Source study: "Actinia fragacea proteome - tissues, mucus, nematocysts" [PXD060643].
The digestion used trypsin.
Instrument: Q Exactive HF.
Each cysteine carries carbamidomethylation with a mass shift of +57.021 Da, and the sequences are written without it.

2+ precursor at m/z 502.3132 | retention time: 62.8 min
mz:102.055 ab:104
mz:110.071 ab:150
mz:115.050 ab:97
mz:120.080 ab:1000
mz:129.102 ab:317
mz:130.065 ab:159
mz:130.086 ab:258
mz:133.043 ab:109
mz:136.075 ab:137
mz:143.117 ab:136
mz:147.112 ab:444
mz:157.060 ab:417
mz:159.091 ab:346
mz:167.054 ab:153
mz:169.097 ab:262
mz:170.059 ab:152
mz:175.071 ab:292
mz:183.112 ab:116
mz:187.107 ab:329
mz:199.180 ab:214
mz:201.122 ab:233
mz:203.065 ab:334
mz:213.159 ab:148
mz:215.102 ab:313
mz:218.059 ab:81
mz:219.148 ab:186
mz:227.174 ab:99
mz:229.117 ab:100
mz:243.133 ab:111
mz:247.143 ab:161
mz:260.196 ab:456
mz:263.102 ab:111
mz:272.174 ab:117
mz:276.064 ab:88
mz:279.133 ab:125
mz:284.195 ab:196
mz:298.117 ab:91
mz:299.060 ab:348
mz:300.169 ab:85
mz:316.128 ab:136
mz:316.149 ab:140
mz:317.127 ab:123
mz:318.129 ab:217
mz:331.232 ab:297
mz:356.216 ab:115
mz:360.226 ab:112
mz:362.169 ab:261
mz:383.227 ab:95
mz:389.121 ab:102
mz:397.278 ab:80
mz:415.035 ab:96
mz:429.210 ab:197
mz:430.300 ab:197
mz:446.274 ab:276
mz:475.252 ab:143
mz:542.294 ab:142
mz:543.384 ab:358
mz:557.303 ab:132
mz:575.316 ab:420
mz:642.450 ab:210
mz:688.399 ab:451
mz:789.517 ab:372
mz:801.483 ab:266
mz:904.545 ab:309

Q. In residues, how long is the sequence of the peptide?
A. Peptide length = 9 residues.

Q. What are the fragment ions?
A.
147.112 y1 +K
260.196 y2 +L
331.232 y3 +A
430.300 y4 +V
543.384 y5 +L
642.450 y6 +V
789.517 y7 +F
904.545 y8 +D
215.102 b2 +VD
362.169 b3 +F
129.102 y1-18
130.086 y1-17
187.107 a2
284.195 int LVA
360.226 int FVL
397.278 int LVAL
475.252 int DFVL
120.080 imm F

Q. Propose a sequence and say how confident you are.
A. {"VDFVLVALK": 0.99}

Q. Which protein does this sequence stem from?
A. Anoctamin (LOC116308792, A0A6P8J5Z0, Actinia tenebrosa), residues 75 to 83.

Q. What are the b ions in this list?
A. b2 and b3.